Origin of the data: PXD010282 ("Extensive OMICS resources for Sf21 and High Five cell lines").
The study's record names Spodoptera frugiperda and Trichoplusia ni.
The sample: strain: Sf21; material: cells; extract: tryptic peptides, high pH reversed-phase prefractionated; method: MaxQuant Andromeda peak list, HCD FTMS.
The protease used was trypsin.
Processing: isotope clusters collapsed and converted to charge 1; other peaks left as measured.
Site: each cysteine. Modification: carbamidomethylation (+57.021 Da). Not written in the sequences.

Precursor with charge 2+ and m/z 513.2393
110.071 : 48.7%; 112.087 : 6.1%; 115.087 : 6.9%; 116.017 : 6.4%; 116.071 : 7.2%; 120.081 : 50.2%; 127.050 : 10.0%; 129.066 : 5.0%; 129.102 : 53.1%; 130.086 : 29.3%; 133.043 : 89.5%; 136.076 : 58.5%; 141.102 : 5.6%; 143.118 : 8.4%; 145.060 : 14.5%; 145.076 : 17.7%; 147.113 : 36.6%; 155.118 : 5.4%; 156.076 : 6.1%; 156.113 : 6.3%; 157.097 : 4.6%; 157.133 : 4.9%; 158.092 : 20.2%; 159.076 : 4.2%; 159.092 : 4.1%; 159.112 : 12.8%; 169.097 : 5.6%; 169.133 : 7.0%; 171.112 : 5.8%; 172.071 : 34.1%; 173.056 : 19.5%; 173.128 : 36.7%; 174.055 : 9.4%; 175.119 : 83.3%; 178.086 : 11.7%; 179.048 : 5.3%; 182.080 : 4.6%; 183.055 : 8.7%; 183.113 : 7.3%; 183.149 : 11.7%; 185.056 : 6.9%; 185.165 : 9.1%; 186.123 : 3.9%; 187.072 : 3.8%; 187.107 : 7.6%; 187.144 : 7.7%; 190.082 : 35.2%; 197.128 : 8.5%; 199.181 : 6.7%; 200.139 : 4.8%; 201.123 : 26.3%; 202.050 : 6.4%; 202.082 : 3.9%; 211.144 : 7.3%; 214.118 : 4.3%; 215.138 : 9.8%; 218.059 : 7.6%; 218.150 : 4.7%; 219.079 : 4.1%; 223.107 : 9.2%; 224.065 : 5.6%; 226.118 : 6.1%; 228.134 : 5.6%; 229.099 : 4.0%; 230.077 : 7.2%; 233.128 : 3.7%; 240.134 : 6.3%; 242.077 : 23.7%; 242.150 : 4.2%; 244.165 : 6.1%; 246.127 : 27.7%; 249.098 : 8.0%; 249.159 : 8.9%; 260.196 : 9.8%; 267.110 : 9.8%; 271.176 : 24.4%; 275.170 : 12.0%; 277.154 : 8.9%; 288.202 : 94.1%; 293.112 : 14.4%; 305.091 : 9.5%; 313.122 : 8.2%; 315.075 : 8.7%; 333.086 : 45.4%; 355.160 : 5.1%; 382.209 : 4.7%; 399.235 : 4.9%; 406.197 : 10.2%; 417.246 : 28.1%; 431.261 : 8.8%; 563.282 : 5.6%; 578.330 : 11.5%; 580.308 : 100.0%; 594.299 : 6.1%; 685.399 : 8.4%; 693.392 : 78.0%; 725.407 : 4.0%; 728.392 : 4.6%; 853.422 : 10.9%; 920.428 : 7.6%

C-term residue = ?
It is arginine (R).

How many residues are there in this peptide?
8 residues long.

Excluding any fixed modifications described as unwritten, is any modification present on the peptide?
No modification to report.

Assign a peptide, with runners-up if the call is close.
DGCLYEIR (confidence 99%)

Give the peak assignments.
ion	m/z
y4	580.308
y2	288.202
C(cam) immonium	133.043
y1	175.119
y5	693.392
Y immonium	136.076
b3	333.086
y3	417.246
y2-NH3	271.176
y1-NH3	158.092
b2	173.056
a2	145.060
y6	853.422
LYE internal	406.197
a3	305.091
b3-H2O	315.075
R-NH3 immonium	112.087
y4-NH3	563.282
y3-H2O	399.235

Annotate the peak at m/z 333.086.
Assignment for m/z 333.086: b3, i.e. the first 3 residues (DGC), charge 1+.

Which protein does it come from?
Protein bunched, class 1/class 3/D/E isoforms-like (LOC113496586, A0A7E5VTL7, Trichoplusia ni), residues 10 to 17.

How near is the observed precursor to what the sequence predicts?
The m/z should be 513.2397 in theory, so the error is -0.7 ppm.

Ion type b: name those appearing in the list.
b2 and b3.